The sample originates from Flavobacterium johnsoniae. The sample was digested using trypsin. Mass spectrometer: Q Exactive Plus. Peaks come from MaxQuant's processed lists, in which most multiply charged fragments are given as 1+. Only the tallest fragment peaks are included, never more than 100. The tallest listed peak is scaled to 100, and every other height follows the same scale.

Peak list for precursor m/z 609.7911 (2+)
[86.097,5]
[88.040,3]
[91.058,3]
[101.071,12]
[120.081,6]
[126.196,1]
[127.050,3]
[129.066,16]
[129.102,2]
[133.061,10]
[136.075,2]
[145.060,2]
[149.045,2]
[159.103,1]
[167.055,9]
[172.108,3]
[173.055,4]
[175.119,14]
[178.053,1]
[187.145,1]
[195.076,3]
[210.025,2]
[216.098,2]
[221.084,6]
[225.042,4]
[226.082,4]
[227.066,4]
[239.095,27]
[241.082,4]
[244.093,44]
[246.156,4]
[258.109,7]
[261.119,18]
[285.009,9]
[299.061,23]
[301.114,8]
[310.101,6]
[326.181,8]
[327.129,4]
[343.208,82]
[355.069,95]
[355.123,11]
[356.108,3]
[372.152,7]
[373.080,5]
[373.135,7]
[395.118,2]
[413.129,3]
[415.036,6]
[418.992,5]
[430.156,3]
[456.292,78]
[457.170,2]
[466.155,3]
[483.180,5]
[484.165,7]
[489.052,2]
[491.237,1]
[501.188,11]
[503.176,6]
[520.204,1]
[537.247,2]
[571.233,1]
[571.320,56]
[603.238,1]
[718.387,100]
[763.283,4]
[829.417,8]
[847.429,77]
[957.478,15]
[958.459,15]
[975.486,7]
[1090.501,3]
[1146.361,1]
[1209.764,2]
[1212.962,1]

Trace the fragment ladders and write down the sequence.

The uncharged mass of the precursor at m/z 609.7911 (2+) is 1217.568 Da.

y series, C-terminal end first, starting from the mass of water plus a proton (19.018):
y1 175.119: +156.101 = R
y2 246.156: +71.037 = A
y3 343.208: +97.052 = P
y4 456.292: +113.084 = L/I
y5 571.320: +115.028 = D
y6 718.387: +147.067 = F
y7 847.429: +129.042 = E
y8 975.486: +128.057 = Q
From the last y ion up to MH+: 243.09 = maybe D + Q, or E + N, or G + W; order not shown

The b series is read from the N-terminus and starts from a proton (1.007):
b? 129.066: +128.059 = maybe Q, or A + G; order not shown
b? 244.093: +115.027 = D
b? 372.152: +128.059 = Q
b? 501.188: +129.036 = E
b? 763.283: +262.095 = maybe D + F, or M + M; order not shown

These steps get as far as <128.059>DQEFDLPAR, leaving the gaps open. L is written for L/I.

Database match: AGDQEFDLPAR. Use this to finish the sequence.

128.059 = AG (calculated 128.059)
Calculated mass 1217.568 Da; observed 1217.568 Da.

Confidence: 0.99
Peak identities: y6+ 718.387 | y3+ 343.208 | y4+ 456.292 | y7+ 847.429 | y5+ 571.320 | b3+ 244.093 | b2+ 129.066 | y8-H2O+ 957.478 | y8-NH3+ 958.459 | y1+ 175.119 | a2+ 101.071 | b5+ 501.188 | b4-NH3+ 355.123 | y3-NH3+ 326.181 | y7-H2O+ 829.417 | internal GDQ 301.114 | y8+ 975.486 | b5-NH3+ 484.165 | internal QE 258.109 | internal DQE 373.135 | b4+ 372.152 | imm F 120.081 | imm L/I 86.097 | b5-H2O+ 483.180 | b3-H2O+ 226.082 | internal GD 173.055 | y2+ 246.156 | b7+ 763.283 | imm D 88.040 | internal GDQE 430.156 | internal GD-CO 145.060 | a3+ 216.098 | y9-NH3++ 537.247 | internal DQEF 520.204